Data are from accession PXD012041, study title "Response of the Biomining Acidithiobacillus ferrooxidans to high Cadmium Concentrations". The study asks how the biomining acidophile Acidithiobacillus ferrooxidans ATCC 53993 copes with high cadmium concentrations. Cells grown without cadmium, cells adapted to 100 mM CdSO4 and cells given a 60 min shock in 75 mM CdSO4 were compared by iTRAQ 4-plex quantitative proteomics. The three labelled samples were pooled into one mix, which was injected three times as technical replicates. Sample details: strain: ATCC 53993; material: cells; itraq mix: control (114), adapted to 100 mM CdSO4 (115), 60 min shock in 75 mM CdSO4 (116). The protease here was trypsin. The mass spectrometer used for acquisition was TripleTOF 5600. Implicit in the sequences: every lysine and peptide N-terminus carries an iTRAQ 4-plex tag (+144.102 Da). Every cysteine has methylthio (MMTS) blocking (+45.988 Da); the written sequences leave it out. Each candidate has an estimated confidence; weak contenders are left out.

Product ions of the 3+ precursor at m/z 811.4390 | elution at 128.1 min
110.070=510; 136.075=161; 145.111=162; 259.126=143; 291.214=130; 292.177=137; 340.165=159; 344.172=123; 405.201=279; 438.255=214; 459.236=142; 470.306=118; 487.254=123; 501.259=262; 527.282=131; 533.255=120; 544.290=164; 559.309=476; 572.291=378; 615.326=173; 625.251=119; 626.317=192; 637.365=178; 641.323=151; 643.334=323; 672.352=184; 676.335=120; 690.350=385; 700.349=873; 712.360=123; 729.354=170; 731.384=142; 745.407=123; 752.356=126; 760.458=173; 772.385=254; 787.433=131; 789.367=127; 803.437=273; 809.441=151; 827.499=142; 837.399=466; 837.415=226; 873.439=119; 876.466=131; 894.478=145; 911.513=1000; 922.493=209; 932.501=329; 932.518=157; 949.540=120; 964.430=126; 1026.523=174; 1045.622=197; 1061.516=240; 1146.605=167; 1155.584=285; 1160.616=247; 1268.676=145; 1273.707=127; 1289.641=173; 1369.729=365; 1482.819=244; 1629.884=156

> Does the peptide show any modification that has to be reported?
No, there is none to report.

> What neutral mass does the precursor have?
From (m/z − 1.00728) × 3 we get 2431.295 Da.

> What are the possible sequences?
NQNAAGHILTIEDPIEFLHR
Conf.: secure
Runners-up: n/a

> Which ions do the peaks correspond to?
* 110.070 = immonium H
* 145.111 = tag ion
* 501.259 = b3
* 572.291 = b4
* 626.317 = y10-NH3(2+)
* 643.334 = b5
* 700.349 = b6
* 837.415 = b7
* 894.478 = y7-NH3
* 911.513 = y7
* 922.493 = y16-NH3(2+)
* 932.501 = b8-H2O
* 1026.523 = y8
* 1146.605 = b10-H2O
* 1155.584 = y9
* 1268.676 = y10
* 1369.729 = y11
* 1482.819 = y12

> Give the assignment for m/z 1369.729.
You are looking at y11 at m/z 1369.729, which corresponds to the last 11 residues (TIEDPIEFLHR), charge 1+.

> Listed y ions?
y7, y8, y9, y10, y11 and y12.

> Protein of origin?
Type IV pilus twitching motility protein PilT (DN052_06875, A0A2W1KU96), residues 149 to 168; it is shared, with other genes numbering 1.

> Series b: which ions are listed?
b3, b4, b5, b6 and b7.